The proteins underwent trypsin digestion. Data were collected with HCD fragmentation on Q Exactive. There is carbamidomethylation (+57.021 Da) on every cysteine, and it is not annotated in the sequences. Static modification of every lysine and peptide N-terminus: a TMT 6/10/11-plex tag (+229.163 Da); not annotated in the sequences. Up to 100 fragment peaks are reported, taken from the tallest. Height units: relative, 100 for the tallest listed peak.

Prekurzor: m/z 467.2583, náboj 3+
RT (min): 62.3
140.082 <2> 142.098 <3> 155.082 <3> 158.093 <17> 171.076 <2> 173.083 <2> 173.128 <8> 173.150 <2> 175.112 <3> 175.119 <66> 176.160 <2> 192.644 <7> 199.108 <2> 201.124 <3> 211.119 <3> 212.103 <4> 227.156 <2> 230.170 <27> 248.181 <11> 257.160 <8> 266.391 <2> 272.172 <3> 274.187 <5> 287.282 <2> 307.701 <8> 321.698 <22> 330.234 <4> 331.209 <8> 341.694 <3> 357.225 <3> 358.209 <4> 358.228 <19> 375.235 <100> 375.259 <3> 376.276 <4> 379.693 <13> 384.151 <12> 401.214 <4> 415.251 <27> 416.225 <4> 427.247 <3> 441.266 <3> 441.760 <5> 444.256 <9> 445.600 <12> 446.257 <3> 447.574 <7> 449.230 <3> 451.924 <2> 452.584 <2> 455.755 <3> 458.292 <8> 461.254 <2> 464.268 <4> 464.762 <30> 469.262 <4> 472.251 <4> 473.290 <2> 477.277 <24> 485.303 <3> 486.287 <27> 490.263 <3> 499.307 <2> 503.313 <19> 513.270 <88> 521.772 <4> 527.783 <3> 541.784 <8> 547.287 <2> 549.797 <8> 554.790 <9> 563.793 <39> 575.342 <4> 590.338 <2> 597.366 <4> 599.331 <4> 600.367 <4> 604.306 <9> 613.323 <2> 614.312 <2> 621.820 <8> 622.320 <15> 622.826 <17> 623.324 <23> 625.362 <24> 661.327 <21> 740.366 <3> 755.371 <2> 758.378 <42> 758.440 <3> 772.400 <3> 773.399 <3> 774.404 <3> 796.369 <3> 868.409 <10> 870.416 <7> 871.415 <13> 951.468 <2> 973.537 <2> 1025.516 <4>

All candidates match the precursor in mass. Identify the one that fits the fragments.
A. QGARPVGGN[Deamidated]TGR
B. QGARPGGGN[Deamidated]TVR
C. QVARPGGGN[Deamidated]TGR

Chosen: B (QGARPGGGN[Deamidated]TVR). Ion types: b and y; matched: 10 for A, 19 for B and 4 for C.

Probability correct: 0.99
What each peak is:
mz,ion
155.082,int(PG)
158.093,y1-NH3
173.128,int(TV-CO)
175.119,y1
201.124,int(TV)
212.103,int(PGG)
230.170,intact tag
257.160,y2-NH3
274.187,y2
321.698,b4++
330.234,a1
357.225,y3-H2O
358.209,y3-NH3
358.228,b1
375.235,y3
379.693,y8++
384.151,int(PGGGN[Deamidated])
415.251,b2
427.247,b7++
449.230,y9-NH3++
455.755,b8++
458.292,a3
461.254,parent-H2O+++
469.262,b3-NH3
472.251,y4-H2O
486.287,b3
490.263,y4
513.270,b9++
521.772,y11++
547.287,y5
554.790,b10-H2O++
563.793,b10++
604.306,y6
613.323,b11++
625.362,b4-NH3
661.327,y7
740.366,y8-H2O
758.378,y8